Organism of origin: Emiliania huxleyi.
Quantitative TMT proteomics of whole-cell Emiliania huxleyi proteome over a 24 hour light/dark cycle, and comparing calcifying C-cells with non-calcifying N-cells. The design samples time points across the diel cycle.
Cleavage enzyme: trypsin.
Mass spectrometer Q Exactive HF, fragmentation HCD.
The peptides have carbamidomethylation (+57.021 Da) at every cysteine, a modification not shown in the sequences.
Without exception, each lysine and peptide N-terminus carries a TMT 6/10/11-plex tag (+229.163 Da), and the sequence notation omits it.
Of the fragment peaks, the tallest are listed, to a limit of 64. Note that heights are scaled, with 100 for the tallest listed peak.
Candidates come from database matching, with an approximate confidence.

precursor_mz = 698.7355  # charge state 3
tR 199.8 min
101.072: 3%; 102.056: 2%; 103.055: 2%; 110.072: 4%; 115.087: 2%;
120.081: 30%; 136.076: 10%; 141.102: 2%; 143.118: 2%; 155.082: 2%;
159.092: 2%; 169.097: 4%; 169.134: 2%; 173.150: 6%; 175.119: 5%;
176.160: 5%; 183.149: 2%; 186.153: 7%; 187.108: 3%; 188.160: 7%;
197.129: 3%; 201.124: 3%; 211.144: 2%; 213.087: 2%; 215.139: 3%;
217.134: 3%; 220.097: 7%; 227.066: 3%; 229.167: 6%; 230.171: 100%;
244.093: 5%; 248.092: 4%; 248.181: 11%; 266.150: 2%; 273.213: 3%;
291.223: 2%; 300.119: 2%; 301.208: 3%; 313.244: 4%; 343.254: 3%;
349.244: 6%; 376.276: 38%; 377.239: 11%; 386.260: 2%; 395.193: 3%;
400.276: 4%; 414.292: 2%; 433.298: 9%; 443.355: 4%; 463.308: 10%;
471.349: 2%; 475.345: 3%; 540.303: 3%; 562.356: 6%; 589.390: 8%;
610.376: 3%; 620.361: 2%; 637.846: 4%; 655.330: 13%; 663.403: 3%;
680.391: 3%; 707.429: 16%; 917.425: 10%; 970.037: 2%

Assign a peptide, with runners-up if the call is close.
FYDFDKLPFSK (high, 99%)

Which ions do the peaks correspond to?
* 230.17 = tag ion
* 376.28 = y1
* 120.08 = imm(F)
* 707.43 = y4
* 655.33 = b3
* 377.24 = b1
* 463.31 = y2
* 136.08 = imm(Y)
* 917.43 = b5
* 589.39 = y6++
* 349.24 = a1
* 637.85 = b6++
* 540.30 = b2
* 610.38 = y3
* 620.36 = int. FDK

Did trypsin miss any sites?
1 missed, following K6.

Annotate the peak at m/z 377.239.
The peak at m/z 377.239 is assigned to b1, which represents the first residue (F), charge 1+.